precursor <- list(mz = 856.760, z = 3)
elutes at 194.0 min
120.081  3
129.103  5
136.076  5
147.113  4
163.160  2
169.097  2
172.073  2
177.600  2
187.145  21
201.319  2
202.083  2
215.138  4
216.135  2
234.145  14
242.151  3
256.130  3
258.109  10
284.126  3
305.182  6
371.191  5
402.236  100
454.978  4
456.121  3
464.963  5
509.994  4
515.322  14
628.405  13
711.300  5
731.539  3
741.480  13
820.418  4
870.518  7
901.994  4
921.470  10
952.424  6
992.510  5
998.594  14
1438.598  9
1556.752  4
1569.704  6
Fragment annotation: y1 +K = 147.113 | y2 +S = 234.145 | y3 +A = 305.182 | y4 +P = 402.236 | y5 +I = 515.322 | y6 +L = 628.405 | y7 +I = 741.480 | y9 +QE = 998.594 | b2 +NG = 172.073 | b9 = 952.424 | y1-H2O = 129.103 | y2-H2O = 216.135 | int PA = 169.097 | int TI-CO = 187.145 | int TI = 215.138 | int IQ = 242.151 | int PAS = 256.130 | int QE = 258.109 | int IQE = 371.191 | imm(F) = 120.081
What it could be:
1. NGPGFHNDIDSN(deam)STIQEILIPASK | 60%
2. NGPGFHNDIDSNSTIQEILIPASK via the M+1 peak | 10%
3. NGPGFHNDIDSNSTIQ(deam)EILIPASK | 5%
4. N(deam)GPGFHNDIDSNSTIQEILIPASK | 5%
Protein's organism: Homo sapiens

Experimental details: Origin (species): Homo sapiens. Recorded for this sample: strain: HEK293T; material: cells; method: Q Exactive, data-dependent MS/MS. Digestion was done with trypsin. How were the ions fragmented? By HCD.